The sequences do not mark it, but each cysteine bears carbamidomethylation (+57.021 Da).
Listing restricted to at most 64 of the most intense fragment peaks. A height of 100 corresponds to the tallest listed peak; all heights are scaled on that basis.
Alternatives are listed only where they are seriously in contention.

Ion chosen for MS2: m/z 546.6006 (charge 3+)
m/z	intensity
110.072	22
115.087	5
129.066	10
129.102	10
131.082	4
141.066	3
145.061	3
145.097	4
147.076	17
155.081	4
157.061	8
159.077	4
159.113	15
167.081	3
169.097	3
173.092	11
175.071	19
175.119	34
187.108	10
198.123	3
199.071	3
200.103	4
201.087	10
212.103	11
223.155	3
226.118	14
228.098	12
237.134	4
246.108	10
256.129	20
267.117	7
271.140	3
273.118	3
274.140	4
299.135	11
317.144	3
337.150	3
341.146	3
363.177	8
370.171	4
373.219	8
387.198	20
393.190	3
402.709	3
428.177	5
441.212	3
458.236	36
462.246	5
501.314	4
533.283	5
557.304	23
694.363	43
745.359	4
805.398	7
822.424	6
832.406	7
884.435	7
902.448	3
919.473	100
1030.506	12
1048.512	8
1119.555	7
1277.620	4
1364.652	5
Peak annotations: 175.119 (y1 +R), 387.198 (y3 +PD), 458.236 (y4 +A), 557.304 (y5 +V), 694.363 (y6 +H), 822.424 (y7 +Q), 919.473 (y8 +P), 1048.512 (y9 +E), 1119.555 (y10 +A), 1277.620 (y12 +GT), 1364.652 (y13 +S), 175.071 (b2 +SS), 274.140 (b3 +V), 273.118 (y2-NH3), 370.171 (y3-NH3), 441.212 (y4-NH3), 805.398 (y7-NH3), 402.709 (y7-H2O++), 902.448 (y8-NH3), 1030.506 (y9-H2O), 157.061 (b2-H2O), 256.129 (b3-H2O), 147.076 (a2), 131.082 (internal-GT-CO), 141.066 (internal-GT-H2O), 145.061 (internal-SG), 145.097 (internal-TA-CO), 155.081 (internal-TA-H2O), 159.077 (internal-GT), 159.113 (internal-SV-CO), 169.097 (internal-AP), 173.092 (internal-TA), 187.108 (internal-SV), 198.123 (internal-PQ-CO), 201.087 (internal-AE), 226.118 (internal-PQ), 228.098 (internal-SGT-H2O), 237.134 (internal-HV), 246.108 (internal-SGT), 317.144 (internal-SGTA), 363.177 (internal-PQH), 462.246 (internal-PQHV), 533.283 (internal-PQHVA), 110.072 (immonium H)
Putative IDs:
#1 SSVSGTAEPQHVAPDR (prob. 0.99)
Modified residues: none; Calculated monoisotopic mass: 1636.7805 Da; Explained intensity: 83%; Observed mass: 1636.780 Da

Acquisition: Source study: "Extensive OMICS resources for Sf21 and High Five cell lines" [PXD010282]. The study's record names Spodoptera frugiperda and Trichoplusia ni. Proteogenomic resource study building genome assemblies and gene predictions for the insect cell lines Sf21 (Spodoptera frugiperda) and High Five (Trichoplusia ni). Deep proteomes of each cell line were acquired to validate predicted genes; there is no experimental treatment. Enzyme: trypsin. Processing: isotope clusters collapsed and converted to charge 1; other peaks left as measured.